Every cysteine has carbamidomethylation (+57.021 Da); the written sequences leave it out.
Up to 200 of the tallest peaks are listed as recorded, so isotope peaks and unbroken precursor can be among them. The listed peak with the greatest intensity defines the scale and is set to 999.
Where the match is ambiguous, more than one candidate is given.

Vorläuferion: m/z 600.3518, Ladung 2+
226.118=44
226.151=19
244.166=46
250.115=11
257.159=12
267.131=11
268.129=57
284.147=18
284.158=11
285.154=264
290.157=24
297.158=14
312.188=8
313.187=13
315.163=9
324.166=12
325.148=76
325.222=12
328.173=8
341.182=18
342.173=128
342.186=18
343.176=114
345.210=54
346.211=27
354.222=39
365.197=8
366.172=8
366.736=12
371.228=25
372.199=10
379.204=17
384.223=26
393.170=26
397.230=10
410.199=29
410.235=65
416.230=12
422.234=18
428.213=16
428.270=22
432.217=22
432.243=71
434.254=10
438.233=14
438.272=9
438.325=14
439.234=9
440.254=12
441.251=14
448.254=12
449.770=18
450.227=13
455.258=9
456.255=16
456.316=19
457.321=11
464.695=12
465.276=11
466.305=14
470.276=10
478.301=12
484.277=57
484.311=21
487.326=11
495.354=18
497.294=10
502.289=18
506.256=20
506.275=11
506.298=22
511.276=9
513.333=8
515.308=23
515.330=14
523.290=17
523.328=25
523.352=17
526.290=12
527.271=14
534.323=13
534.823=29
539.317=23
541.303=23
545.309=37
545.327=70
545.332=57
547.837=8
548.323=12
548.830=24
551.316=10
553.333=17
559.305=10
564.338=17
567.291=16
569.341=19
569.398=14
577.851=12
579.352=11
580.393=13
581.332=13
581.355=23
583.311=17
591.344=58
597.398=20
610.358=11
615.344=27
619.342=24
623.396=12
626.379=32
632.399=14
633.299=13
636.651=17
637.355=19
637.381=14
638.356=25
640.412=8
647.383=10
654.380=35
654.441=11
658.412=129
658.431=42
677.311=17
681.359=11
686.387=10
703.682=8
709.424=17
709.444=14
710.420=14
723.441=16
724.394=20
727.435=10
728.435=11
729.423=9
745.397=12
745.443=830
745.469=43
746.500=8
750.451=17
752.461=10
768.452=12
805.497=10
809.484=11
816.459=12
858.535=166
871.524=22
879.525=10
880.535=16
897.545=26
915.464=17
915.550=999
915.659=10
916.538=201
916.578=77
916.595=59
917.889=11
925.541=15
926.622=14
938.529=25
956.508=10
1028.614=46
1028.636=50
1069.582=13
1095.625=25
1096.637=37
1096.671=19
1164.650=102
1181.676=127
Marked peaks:
  244.166 y2
  345.210 y3
  432.243 y4
  545.327 y5
  658.412 y6
  745.443 y7
  858.535 y8
  915.550 y9
  1028.636 y10
  285.154 b3
  342.173 b4
  455.258 b5
  768.452 b8
  640.412 y6-H2O
  727.435 y7-H2O
  897.545 y9-H2O
  449.770 y9-NH3++
  506.298 y10-NH3++
  534.323 y11-H2O++
  534.823 y11-NH3++
  268.129 b3-NH3
  324.166 b4-H2O
  325.148 b4-NH3
  438.233 b5-NH3
  637.355 b7-H2O
  638.356 b7-NH3
  750.451 b8-H2O
  938.529 b10-H2O
  257.159 a3
  591.344 p-H2O++
  371.228 int LGIS
  346.211 y3 isotope
Leading candidate: NGLGISILSTPK, probability 99%
PTMs: none
Chemical formula: C53H94N14O17
Calculated monoisotopic mass: 1198.6921 Da
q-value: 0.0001
Source protein: Small ribosomal subunit protein uS8 (rpsH, B8H4E8)

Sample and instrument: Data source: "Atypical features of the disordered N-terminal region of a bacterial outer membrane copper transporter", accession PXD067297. The sample analysed here came from Caulobacter vibrioides NA1000. Sample details: strain: NA1000; medium: PYE. Proteolysis: trypsin. Measured on timsTOF Pro.